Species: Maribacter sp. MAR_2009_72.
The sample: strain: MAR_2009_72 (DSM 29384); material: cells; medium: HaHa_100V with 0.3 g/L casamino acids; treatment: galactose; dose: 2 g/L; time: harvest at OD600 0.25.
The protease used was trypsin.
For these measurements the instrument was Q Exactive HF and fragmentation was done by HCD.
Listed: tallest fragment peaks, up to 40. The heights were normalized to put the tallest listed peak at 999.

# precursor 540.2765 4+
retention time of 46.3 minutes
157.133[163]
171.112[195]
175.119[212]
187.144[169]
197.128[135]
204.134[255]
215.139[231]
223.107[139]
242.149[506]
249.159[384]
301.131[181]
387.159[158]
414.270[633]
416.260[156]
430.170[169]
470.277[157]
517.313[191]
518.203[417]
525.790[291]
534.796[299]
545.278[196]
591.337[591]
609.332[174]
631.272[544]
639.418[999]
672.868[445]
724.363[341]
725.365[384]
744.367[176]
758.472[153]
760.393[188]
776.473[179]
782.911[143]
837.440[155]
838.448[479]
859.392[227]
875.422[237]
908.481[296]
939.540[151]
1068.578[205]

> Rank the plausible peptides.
{"LTESYGYYIEYHPKPLGK": 0.99}

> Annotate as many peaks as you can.
204.134 (y2 +GK), 414.270 (y4 +PL), 639.418 (y6 +PK), 776.473 (y7 +H), 939.540 (y8 +Y), 470.277 (y8++), 1068.578 (y9 +E), 534.796 (y9++), 591.337 (y10++ +I), 672.868 (y11++ +Y), 782.911 (y13++ +GY), 215.139 (b2 +LT), 525.790 (y9-H2O++), 197.128 (b2-H2O), 187.144 (a2), 171.112 (int. LG), 301.131 (int. YH), 430.170 (int. EYH)

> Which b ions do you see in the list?
b2.

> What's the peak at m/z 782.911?
Peak m/z 782.911 -> y13++: the last 13 residues (GYYIEYHPKPLGK), charge 2+.

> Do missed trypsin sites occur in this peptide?
No.

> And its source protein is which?
glutamine synthetase (SAMN05192545_2334, A0ABY0UMP6, Maribacter dokdonensis), residues 203 to 220 (not unique: other genes encoding it, 3).